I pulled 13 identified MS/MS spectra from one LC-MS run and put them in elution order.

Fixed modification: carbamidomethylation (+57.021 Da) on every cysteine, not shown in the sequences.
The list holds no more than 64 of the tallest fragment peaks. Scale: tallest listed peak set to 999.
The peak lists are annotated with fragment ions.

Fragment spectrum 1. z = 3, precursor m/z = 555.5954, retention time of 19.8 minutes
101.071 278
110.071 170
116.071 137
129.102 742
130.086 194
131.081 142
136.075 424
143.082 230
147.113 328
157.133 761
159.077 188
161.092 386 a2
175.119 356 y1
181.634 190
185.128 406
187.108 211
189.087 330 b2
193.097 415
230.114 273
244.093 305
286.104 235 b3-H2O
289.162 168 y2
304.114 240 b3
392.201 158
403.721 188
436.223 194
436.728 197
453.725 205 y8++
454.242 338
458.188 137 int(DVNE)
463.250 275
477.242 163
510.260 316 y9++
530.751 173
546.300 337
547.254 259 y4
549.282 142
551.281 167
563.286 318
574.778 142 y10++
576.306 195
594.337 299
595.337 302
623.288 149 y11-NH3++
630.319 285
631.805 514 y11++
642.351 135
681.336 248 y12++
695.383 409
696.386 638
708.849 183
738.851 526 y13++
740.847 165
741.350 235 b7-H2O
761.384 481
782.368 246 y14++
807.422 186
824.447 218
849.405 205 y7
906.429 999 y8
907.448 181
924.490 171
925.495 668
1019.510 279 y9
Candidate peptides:
  TSDVNEIGSSKEENR (prob. 99%)
Theoretical neutral mass: 1663.7649 Da; Error: -0.3 ppm

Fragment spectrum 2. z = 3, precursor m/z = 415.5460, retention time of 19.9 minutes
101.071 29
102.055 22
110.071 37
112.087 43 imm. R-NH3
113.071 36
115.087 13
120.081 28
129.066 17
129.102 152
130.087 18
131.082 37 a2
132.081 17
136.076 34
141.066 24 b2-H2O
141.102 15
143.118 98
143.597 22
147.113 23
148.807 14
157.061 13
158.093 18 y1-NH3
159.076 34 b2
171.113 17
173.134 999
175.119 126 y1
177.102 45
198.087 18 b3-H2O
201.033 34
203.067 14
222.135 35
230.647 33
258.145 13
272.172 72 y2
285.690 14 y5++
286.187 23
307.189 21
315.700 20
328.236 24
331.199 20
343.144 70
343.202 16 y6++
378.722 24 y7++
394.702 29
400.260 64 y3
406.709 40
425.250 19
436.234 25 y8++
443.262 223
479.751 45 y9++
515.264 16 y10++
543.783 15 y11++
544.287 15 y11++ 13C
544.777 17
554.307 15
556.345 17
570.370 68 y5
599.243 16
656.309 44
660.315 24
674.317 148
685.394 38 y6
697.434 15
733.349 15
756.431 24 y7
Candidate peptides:
  GTGASDADGLKPR (prob. 99%)
Theoretical neutral mass: 1243.6157 Da; Error: +0.4 ppm

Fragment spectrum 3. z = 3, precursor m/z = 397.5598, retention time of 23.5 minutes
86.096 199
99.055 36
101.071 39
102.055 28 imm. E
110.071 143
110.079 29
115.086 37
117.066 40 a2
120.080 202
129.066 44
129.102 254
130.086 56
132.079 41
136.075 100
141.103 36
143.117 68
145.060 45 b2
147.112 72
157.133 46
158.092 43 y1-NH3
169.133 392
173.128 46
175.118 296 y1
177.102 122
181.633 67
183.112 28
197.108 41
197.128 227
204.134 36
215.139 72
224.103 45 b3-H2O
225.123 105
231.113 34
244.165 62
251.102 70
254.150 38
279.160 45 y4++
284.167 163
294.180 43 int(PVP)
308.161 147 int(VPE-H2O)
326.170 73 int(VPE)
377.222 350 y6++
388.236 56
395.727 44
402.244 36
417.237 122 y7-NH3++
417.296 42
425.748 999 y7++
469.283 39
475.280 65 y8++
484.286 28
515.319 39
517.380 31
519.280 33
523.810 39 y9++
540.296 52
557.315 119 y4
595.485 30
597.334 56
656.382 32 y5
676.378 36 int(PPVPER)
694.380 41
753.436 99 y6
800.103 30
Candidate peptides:
  GSPVPPVPERR (prob. 99%)
Theoretical neutral mass: 1189.6568 Da; Error: +0.7 ppm

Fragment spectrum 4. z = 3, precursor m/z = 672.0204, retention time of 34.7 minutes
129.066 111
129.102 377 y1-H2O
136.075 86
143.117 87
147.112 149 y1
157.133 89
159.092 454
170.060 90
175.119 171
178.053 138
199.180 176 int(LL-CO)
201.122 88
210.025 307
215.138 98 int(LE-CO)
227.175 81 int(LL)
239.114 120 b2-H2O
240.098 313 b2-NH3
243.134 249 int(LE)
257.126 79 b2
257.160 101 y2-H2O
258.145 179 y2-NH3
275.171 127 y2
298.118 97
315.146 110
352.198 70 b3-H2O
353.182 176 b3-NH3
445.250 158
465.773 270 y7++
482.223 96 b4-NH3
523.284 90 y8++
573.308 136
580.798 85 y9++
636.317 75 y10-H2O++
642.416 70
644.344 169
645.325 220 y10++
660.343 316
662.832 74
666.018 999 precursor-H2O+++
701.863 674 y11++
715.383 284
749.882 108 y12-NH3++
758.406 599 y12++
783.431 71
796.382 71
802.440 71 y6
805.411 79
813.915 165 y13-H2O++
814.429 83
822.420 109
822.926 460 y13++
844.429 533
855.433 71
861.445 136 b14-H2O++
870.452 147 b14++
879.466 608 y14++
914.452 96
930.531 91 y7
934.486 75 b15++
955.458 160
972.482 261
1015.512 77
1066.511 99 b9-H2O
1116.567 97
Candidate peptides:
  QQLELLEDDKRELEQK (prob. 99%)
Theoretical neutral mass: 2013.0378 Da; Error: +0.8 ppm

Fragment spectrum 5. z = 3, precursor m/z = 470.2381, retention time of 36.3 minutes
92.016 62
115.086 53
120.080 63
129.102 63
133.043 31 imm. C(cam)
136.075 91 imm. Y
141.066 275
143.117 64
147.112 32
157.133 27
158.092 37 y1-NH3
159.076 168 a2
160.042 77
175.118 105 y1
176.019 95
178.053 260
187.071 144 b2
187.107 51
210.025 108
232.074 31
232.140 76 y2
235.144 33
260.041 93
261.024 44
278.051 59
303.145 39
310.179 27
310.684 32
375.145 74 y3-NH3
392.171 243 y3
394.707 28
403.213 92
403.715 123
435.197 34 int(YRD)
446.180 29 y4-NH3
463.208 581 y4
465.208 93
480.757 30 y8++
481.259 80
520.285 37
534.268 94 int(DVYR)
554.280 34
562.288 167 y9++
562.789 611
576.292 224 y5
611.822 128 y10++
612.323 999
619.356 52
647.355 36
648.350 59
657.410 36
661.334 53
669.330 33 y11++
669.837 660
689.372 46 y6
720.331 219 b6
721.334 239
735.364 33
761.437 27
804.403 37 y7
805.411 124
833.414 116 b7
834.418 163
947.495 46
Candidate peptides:
  ADVYRDILACGR (prob. 99%)
Theoretical neutral mass: 1407.6929 Da; Error: -0.3 ppm

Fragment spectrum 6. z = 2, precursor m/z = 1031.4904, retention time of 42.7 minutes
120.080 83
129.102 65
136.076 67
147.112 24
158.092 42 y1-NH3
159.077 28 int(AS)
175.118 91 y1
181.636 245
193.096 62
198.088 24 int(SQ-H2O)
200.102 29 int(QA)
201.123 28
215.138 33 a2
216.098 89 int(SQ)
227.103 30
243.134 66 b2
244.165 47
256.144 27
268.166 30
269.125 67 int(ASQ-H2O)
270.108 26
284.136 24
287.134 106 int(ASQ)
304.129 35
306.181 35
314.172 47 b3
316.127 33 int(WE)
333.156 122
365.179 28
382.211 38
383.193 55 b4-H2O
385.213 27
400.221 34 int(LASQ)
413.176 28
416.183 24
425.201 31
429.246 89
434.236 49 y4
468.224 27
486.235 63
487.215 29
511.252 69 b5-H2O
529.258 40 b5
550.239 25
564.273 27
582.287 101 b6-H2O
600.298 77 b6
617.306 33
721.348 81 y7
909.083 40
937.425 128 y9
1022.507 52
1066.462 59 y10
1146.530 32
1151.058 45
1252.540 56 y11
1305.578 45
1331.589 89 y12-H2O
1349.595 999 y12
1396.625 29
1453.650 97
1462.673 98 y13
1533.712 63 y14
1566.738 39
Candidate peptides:
  ELASQALPWESESAETTGR (prob. 99%)
Theoretical neutral mass: 2060.9651 Da; Error: +0.6 ppm

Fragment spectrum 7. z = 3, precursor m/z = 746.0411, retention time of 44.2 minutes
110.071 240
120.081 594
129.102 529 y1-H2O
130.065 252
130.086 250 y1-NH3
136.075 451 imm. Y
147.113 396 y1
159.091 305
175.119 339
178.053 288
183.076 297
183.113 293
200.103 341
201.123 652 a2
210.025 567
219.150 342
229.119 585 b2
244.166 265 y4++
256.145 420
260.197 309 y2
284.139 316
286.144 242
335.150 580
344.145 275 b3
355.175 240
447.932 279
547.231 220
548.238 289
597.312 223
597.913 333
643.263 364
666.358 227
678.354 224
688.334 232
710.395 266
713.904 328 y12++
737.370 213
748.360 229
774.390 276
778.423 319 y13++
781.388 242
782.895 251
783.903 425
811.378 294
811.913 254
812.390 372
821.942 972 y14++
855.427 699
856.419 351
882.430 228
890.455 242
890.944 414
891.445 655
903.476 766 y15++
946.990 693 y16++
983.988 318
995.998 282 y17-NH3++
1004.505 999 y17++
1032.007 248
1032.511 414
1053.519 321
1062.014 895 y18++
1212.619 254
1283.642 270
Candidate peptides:
  LDDSYSEAVRQNEELNLLK (prob. 99%)
Theoretical neutral mass: 2235.1019 Da; Error: -0.2 ppm

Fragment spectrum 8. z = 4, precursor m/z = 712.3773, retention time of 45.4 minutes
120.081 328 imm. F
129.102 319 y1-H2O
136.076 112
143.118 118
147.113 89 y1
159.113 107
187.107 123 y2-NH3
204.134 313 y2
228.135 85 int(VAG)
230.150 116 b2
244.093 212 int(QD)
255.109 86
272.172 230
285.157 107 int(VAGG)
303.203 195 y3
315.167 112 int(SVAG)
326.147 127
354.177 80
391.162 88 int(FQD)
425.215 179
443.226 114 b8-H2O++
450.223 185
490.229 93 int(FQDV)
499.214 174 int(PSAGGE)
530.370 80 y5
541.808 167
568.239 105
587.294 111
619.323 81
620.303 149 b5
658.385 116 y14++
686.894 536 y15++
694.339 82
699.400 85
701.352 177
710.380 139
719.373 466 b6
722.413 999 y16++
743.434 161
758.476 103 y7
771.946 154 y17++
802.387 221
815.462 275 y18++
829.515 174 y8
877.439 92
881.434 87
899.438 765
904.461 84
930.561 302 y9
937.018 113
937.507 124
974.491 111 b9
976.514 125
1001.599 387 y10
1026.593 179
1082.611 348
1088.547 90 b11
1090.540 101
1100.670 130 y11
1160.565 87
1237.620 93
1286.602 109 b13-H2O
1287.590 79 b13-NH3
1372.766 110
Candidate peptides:
  TKFQDVPSAGGESVAGGGTVATALDKVVGK (prob. 99%)
Theoretical neutral mass: 2845.4822 Da; Error: -0.7 ppm

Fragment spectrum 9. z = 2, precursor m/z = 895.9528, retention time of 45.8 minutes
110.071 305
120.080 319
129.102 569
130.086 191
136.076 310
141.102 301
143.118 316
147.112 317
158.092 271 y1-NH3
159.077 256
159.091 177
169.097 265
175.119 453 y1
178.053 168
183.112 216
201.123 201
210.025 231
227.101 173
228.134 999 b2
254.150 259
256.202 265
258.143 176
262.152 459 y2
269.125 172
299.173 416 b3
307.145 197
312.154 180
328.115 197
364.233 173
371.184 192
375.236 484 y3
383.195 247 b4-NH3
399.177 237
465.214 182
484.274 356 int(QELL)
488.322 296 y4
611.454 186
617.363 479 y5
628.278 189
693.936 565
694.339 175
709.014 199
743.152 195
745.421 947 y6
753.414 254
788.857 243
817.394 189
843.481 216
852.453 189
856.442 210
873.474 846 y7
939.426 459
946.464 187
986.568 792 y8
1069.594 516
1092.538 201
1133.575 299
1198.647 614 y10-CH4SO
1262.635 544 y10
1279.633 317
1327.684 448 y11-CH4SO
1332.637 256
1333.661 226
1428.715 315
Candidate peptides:
  LNATEEM[+15.9949]LQQELLSR (prob. 99%)
Theoretical neutral mass: 1789.8880 Da; Error: +1.7 ppm

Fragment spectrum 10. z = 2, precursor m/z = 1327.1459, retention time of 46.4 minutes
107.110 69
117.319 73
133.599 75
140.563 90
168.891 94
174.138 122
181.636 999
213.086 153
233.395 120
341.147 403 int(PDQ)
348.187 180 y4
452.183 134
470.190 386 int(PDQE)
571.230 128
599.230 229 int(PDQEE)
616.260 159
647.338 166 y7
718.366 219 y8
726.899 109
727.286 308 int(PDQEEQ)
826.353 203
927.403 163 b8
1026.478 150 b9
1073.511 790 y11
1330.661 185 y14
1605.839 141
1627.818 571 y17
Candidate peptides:
  VTPDQEEQVPSISGLPEEAGELSGGK (prob. 90%)
Theoretical neutral mass: 2652.2766 Da; Error: +0.2 ppm

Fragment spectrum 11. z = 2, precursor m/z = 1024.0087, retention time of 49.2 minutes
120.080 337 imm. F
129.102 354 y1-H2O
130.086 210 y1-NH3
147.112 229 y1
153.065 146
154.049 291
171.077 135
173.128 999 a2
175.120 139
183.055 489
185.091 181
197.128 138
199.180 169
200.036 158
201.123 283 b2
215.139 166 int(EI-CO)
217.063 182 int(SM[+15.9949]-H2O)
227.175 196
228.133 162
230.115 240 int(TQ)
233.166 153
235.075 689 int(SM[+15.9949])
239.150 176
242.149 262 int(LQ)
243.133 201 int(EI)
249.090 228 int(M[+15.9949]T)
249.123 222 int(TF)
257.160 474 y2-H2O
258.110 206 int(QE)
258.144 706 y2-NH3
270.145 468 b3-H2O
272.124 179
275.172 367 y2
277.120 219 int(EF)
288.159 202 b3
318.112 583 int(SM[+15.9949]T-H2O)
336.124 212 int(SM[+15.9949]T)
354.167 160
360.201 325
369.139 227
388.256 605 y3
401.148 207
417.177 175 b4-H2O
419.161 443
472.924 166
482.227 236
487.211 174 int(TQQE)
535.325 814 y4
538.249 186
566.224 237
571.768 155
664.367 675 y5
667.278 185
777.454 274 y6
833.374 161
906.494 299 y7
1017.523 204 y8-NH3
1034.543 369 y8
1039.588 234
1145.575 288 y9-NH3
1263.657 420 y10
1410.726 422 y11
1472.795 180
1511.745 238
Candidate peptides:
  SISM[+15.9949]TTFTQQEIEFLQK (prob. 99%)
Theoretical neutral mass: 2045.9980 Da; Error: +2.4 ppm

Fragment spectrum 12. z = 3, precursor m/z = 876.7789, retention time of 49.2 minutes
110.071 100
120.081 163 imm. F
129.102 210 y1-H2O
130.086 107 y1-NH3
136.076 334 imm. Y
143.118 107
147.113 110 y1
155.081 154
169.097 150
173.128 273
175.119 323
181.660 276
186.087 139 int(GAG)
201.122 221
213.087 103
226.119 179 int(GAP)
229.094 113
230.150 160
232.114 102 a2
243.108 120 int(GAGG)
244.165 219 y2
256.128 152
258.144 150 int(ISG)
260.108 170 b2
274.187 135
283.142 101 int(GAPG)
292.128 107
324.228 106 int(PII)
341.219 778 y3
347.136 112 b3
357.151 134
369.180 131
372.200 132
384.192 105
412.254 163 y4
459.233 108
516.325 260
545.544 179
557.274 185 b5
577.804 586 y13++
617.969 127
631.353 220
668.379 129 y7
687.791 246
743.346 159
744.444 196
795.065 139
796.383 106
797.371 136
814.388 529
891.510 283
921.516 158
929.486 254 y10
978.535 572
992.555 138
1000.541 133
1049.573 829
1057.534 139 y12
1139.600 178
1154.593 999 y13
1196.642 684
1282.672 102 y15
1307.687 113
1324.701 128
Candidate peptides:
  VCSPIISGLYQGAGAPGAGGFGAQAPPK (prob. 90%)
Theoretical neutral mass: 2627.3166 Da; Error: -0.7 ppm

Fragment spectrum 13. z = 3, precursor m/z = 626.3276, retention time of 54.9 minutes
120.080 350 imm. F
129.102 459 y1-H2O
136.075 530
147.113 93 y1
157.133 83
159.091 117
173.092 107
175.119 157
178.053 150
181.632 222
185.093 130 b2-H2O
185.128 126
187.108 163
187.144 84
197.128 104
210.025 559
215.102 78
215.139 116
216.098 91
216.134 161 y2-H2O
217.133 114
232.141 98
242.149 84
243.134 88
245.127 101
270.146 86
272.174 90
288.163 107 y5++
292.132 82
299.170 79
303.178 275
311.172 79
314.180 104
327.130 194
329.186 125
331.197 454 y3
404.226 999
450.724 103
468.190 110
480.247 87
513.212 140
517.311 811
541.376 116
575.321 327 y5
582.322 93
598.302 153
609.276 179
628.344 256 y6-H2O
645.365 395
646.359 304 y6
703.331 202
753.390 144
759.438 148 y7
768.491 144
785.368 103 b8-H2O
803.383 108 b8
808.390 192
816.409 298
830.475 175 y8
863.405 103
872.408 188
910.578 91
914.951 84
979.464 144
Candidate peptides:
  TTELATADPFALAPFPSK (prob. 90%)
Theoretical neutral mass: 1875.9618 Da; Error: -0.5 ppm
Apparently also in the isolation window: SKAEAESLYQSKYEELQITAGR, 4+, precursor 626.07. Ions: y1 175.119, y2 232.141, y3 303.178, y4 404.226, y5 517.311, y6 645.365, b7 703.331, b8 816.409

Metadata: The sample was obtained from Mus musculus. Sample conditions: material: keratinocytes; genotype: Cre-inducible TurboID-MAP3K1 transgenic. Protein cleavage by trypsin. Instrument: Orbitrap Eclipse (fragmentation by HCD).